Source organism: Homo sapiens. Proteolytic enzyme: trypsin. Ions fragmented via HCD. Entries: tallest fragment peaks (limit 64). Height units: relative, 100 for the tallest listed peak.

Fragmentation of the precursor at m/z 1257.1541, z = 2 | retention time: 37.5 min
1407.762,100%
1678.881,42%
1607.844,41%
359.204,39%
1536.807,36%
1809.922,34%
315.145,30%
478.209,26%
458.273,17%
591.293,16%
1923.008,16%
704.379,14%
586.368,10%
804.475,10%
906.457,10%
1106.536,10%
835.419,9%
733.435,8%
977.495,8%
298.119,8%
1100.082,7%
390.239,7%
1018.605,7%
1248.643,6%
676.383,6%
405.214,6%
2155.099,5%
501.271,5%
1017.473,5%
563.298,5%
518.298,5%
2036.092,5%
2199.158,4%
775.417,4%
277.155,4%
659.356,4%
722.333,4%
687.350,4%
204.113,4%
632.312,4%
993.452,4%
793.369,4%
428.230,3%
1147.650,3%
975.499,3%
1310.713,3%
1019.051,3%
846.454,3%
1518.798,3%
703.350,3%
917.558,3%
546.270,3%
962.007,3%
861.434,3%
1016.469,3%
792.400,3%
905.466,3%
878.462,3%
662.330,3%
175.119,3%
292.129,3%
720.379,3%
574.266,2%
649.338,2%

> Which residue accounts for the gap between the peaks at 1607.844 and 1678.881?
The spacing of 71.037 matches alanine (A), whose residue mass is 71.037.

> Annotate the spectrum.
- 175.119: y1
- 359.204: y3
- 458.273: y4
- 586.368: y5
- 733.435: y6
- 804.475: y7
- 917.558: y8
- 1018.605: y9
- 1147.650: y10
- 1310.713: y11
- 1407.762: y12
- 1536.807: y13
- 1607.844: y14
- 1678.881: y15
- 1809.922: y16
- 905.466: y16 2+
- 1923.008: y17
- 962.007: y17 2+
- 2036.092: y18
- 2199.158: y19
- 1100.082: y19 2+
- 315.145: b2
- 478.209: b3
- 591.293: b4
- 704.379: b5
- 835.419: b6
- 906.457: b7
- 977.495: b8
- 1106.536: b9
- 2155.099: b18
- 1518.798: y13-H2O
- 298.119: b2-NH3
- 574.266: b4-NH3
- 687.350: b5-NH3
- 563.298: a4
- 676.383: a5
- 878.462: a7
- 1248.643: parent-NH3 2+
- 277.155: internal YL
- 292.129: internal QY
- 390.239: internal YLL
- 405.214: internal QYL
- 518.298: internal QYLL

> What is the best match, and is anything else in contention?
WQYLLMAAEPYETIAFKVPSR
Confidence: 99%